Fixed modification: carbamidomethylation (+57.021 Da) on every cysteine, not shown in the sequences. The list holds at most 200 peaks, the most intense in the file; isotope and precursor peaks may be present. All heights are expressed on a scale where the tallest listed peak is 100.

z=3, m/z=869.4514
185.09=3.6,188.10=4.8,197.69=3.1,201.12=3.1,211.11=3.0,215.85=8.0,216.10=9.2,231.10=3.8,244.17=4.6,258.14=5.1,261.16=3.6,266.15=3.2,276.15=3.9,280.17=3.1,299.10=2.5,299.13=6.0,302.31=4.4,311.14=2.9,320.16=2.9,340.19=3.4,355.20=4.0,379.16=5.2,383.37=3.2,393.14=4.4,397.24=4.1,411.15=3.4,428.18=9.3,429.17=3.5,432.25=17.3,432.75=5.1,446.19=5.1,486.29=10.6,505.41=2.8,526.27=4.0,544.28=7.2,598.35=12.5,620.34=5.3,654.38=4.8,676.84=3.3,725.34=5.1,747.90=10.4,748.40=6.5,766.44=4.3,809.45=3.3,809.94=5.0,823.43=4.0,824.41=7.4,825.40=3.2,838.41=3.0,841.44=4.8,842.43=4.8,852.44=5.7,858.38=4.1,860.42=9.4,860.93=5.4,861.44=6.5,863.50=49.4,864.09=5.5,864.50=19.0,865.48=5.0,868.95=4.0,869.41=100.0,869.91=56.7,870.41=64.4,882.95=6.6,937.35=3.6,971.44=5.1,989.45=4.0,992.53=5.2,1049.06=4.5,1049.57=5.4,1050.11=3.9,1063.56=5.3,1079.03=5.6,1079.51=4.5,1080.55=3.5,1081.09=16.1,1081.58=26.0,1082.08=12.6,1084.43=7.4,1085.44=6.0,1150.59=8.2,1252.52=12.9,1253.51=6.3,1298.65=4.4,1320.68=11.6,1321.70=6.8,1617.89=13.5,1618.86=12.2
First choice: QSTEPSIVM[Oxidation]PSIGLSAEPPAPKEPK
Reliability: very likely
PTMs: oxidation on M9 | Calculated monoisotopic mass: 2605.3309 Da | Error: +0.6 ppm | Protein match: Microtubule-associated protein 2 (Map2, P20357) | Location: 237-261 | Taxon: Mus musculus | Observed mass: 2605.332 Da | Residues the ladder does not order: Q1-S2, T3-E4, P5-V8, P10-L14, P19-A20, P21-E23, P24-K25
Annotated peaks: y2 at 244.17; y5 at 598.35; y7 at 766.44; y8 at 863.50; y8^2 at 432.25; y9 at 992.53; y10 at 1063.56; y11 at 1150.59; y16 at 1617.89; y16^2 at 809.45; y17^2 at 882.95; y21^2 at 1081.09; b2 at 216.10; b4 at 446.19; b8 at 842.43; b9 at 989.45; y3-18 at 355.20; b3-18 at 299.13; b4-18 at 428.18; b4-17 at 429.17; b7-18 at 725.34; b8-18 at 824.41; b9-18 at 971.44; a2 at 188.10; internal PS at 185.09; internal SI at 201.12; internal TE at 231.10; internal KE at 258.14; internal PPA at 266.15; internal PSIV at 397.24; internal PSIVM[Oxidation] at 544.28; internal PPAPKE at 620.34; y8^2 iso1 at 432.75; y16^2 iso1 at 809.94; y8 iso1 at 864.50; y21^2 iso1 at 1081.58; y21^2 iso2 at 1082.08

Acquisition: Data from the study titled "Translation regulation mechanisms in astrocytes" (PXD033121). Source species: Mus musculus. The protease here was trypsin. For these measurements the instrument was Q Exactive HF and fragmentation was done by HCD.